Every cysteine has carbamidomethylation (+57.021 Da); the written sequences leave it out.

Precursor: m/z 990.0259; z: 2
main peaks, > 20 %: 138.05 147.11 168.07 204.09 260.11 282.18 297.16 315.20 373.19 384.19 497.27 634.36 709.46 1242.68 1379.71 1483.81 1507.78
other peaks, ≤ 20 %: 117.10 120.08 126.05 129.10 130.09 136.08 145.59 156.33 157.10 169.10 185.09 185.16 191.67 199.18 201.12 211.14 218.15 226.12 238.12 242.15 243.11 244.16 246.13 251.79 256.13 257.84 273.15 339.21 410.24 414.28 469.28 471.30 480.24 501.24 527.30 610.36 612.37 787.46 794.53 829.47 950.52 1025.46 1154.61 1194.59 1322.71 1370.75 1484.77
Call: VCIVGAGPAGFYSAQQLLK
Confidence: 99%
Monoisotopic mass: 1978.0346 Da | Intensity explained: 33% | Bond coverage: 9 of 18 | Source protein: NADPH:adrenodoxin oxidoreductase, mitochondrial (LOC100578109, A0A7M7MGB9) | Location: 22-40 | Stretches of unproven order: V1-C2, G5-A6, P8-A9, G10-F11, S13-L18
Labelled peaks: immonium F 120.08 | y1-H2O 129.10 | y1-NH3 130.09 | immonium Y 136.08 | y1 147.11 | int. AGP 226.12 | b2 260.11 | int. AGPA 297.16 | b3 373.19 | y5-NH3 612.37 | y7 787.46 | y8 950.52 | y10 1154.61 | y12 1322.71 | y13 1379.71 | y15 1507.78
Likely also present: SPAQILQWQVLSNTVPAK (2+, m/z 990.55): b2 185.09 | y2 218.15 | b3 256.13 | y3 315.20 | b4 384.19 | b5 497.27 | y8 829.47 | y11 1242.68

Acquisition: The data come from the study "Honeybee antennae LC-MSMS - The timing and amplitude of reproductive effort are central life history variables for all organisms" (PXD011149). The analysed material came from Apis mellifera. Protein digestion was performed with trypsin. Instrument of acquisition: Q Exactive.